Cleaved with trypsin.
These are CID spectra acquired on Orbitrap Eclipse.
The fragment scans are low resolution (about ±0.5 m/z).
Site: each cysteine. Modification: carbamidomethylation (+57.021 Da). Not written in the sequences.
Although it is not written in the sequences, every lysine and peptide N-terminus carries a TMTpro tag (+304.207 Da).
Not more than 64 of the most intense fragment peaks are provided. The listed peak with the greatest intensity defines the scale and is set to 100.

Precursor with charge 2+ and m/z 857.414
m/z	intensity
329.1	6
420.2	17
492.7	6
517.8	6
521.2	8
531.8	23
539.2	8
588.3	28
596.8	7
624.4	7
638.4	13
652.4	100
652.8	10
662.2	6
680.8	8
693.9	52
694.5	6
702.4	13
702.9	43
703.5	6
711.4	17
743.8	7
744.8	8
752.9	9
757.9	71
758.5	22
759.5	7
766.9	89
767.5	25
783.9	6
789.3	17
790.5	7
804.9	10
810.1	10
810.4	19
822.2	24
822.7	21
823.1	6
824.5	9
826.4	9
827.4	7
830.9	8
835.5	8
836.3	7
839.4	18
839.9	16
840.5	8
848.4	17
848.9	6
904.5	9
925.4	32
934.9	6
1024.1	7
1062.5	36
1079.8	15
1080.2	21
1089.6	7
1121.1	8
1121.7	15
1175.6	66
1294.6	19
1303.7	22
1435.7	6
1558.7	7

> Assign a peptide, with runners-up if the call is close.
DGFWDHLQTQY
Chance of being right: 0.99

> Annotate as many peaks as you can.
420.2	b1
521.2	y4-H2O
531.8	b6(2+)
539.2	y4
588.3	b7(2+)
624.4	b3
652.4	y5
693.9	b9-H2O(2+)
702.9	b9(2+)
757.9	b10-H2O(2+)
766.9	b10(2+)
789.3	y6
790.5	y6 iso1
810.4	b4
848.4	prec-H2O(2+)
904.5	y7
925.4	b5
1062.5	b6
1175.6	b7
1294.6	y10
1303.7	b8

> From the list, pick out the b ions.
b1, b3, b4, b5, b6, b7, b8, b9 and b10.

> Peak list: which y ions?
y4, y5, y6, y7 and y10.

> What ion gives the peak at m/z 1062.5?
m/z 1062.5 is due to b6, that is, the first 6 residues (DGFWDH), charge 1+.